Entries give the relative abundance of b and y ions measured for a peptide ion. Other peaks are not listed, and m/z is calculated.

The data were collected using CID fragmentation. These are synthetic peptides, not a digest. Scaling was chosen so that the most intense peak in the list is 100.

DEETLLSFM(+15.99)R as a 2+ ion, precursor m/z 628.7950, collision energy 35
245.077 [7] <b2> / 322.154 [7] <y2> / 374.119 [9] <b3> / 469.223 [29] <y3> /
475.167 [11] <b4> / 506.760 [8] <y8^2> / 556.255 [100] <y4> / 571.282 [17] <y9^2> /
588.251 [33] <b5> / 669.339 [84] <y5> / 701.335 [55] <b6> / 782.423 [20] <y6> /
788.367 [19] <b7> / 883.471 [19] <y7> / 935.436 [2] <b8> / 1012.513 [9] <y8> /
1082.471 [5] <b9>

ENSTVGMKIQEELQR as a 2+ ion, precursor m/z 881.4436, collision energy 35
303.178 [3] <y2> / 416.262 [12] <y3> / 545.304 [21] <y4> / 588.262 [3] <b6> /
616.327 [9] <y10^2> / 665.861 [18] <y11^2> / 674.347 [15] <y5> / 716.385 [12] <y12^2> /
719.303 [3] <b7> / 759.901 [32] <y13^2> / 802.405 [53] <y6> / 816.922 [44] <y14^2> /
915.489 [59] <y7> / 960.482 [21] <b9> / 1043.584 [47] <y8> / 1088.541 [3] <b10> /
1174.625 [18] <y9> / 1217.583 [12] <b11> / 1231.646 [100] <y10> / 1330.715 [15] <y11> /
1346.626 [6] <b12> / 1587.768 [6] <b14>

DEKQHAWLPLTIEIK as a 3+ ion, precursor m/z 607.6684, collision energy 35
187.090 [1] <b3^2> / 245.077 [5] <b2> / 260.197 [9] <y2> / 319.648 [3] <b5^2> /
355.167 [7] <b6^2> / 389.239 [2] <y3> / 407.258 [42] <y7^2> / 448.206 [18] <b7^2> /
463.800 [6] <y8^2> / 502.324 [3] <y4> / 504.749 [69] <b8^2> / 553.275 [4] <b9^2> /
592.358 [1] <y10^2> / 638.289 [8] <b5> / 660.341 [4] <b11^2> / 709.326 [7] <b6> /
716.455 [11] <y6> / 724.917 [3] <y12^2> / 781.404 [21] <b13^2> / 788.964 [10] <y13^2> /
813.508 [100] <y7> / 837.946 [3] <b14^2> / 895.406 [5] <b7> / 926.592 [13] <y8> /
1008.490 [18] <b8> / 1112.671 [6] <y9>

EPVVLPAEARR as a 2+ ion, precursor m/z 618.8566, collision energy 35
350.198 [2] <y6^2> / 402.257 [5] <y3> / 406.741 [12] <y7^2> / 425.239 [2] <b4> /
456.275 [3] <y8^2> / 505.809 [3] <y9^2> / 531.300 [2] <y4> / 538.324 [8] <b5> /
554.335 [100] <y10^2> / 602.337 [2] <y5> / 699.390 [17] <y6> / 812.474 [4] <y7> /
835.456 [2] <b8> / 911.542 [2] <y8> / 1062.594 [4] <b10>

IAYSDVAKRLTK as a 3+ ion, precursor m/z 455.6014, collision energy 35
185.128 [6] <b2> / 408.277 [2] <y7^2> / 509.306 [5] <y9^2> / 590.838 [100] <y10^2> /
626.356 [42] <y11^2>

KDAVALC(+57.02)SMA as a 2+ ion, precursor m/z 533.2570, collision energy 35
221.095 [7] <y2> / 244.129 [6] <b2> / 308.127 [10] <y3> / 315.166 [4] <b3> /
379.697 [2] <b7^2> / 414.235 [54] <b4> / 423.213 [8] <b8^2> / 468.158 [83] <y4> /
485.272 [36] <b5> / 488.733 [47] <b9^2> / 581.242 [29] <y5> / 598.356 [100] <b6> /
652.279 [38] <y6> / 751.348 [5] <y7> / 758.387 [32] <b7> / 822.385 [1] <y8> /
845.419 [27] <b8> / 976.459 [8] <b9>

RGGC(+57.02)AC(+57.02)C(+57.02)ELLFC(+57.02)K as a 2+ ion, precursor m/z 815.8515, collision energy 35
271.151 [6] <b3> / 307.143 [43] <y2> / 405.215 [1] <y6^2> / 411.644 [8] <b7^2> /
431.182 [7] <b4> / 454.212 [42] <y3> / 476.165 [5] <b8^2> / 485.230 [8] <y7^2> /
502.219 [7] <b5> / 532.707 [14] <b9^2> / 565.246 [3] <y8^2> / 567.296 [24] <y4> /
589.249 [15] <b10^2> / 600.764 [7] <y9^2> / 662.250 [12] <b6> / 662.783 [13] <b11^2> /
680.380 [32] <y5> / 709.290 [8] <y11^2> / 737.801 [15] <y12^2> / 742.799 [20] <b12^2> /
822.280 [3] <b7> / 951.323 [44] <b8> / 969.453 [8] <y7> / 1064.407 [64] <b9> /
1129.484 [2] <y8> / 1177.491 [100] <b10> / 1200.521 [2] <y9> / 1324.560 [91] <b11> /
1417.573 [2] <y11> / 1474.595 [4] <y12> / 1484.590 [17] <b12>

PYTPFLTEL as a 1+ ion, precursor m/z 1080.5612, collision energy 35
362.171 [3] <b3> / 459.224 [6] <b4> / 475.276 [3] <y4> / 606.292 [6] <b5> /
622.345 [1] <y5> / 719.376 [100] <b6> / 820.424 [32] <b7> / 949.467 [41] <b8>

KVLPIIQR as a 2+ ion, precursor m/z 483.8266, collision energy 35
175.119 [1] <y1> / 228.171 [6] <b2> / 303.178 [2] <y2> / 313.703 [11] <y5^2> /
341.255 [19] <b3> / 370.245 [9] <y6^2> / 416.262 [4] <y3> / 529.346 [3] <y4> /
551.392 [1] <b5> / 626.398 [100] <y5> / 739.482 [58] <y6> / 838.551 [33] <y7>